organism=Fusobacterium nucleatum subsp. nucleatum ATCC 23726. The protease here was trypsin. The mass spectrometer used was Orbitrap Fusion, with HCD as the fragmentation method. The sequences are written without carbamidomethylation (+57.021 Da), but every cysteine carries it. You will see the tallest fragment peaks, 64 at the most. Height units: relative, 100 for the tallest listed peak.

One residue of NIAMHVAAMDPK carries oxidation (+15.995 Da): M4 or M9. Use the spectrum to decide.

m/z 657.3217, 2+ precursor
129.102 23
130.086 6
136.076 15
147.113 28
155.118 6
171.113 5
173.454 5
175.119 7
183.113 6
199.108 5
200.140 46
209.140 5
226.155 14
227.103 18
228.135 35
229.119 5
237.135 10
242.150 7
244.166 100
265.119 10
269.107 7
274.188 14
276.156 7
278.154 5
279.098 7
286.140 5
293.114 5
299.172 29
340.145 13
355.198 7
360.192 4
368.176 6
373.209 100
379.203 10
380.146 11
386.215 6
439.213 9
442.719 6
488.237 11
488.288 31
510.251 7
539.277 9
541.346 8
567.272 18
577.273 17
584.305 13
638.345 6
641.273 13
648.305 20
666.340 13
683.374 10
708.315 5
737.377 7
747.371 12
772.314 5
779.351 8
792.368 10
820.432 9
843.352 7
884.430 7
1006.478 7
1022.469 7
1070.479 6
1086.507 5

Ion(s) b5 at 567.272, b6 at 666.340 and y7 at 747.371: match for M9, no match for M4. With the modification at M9, the peptide reads NIAMHVAAM(ox)DPK.

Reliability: 99%
Fragment annotation: y2 at 244.166; a2 at 200.140; b2 at 228.135; b3 at 299.172; y1 at 147.113; y1-H2O at 129.102; y6 at 648.305; b5 at 567.272; y2-H2O at 226.155; b6 at 666.340; y6-CH4SO at 584.305; int AMH at 340.145; y7 at 747.371; y7-CH4SO at 683.374; int HV at 237.135; int AMHV at 439.213; a5 at 539.277; y8-CH4SO at 820.432; int MH at 269.107; y8 at 884.430; b7 at 737.377; b10-CH4SO at 1006.478; int VAA at 242.150; y1-NH3 at 130.086; y8^2+ at 442.719; a6 at 638.345; int MHV at 368.176; b10 at 1070.479; int HV-CO at 209.140; y10 at 1086.507; int VA at 171.113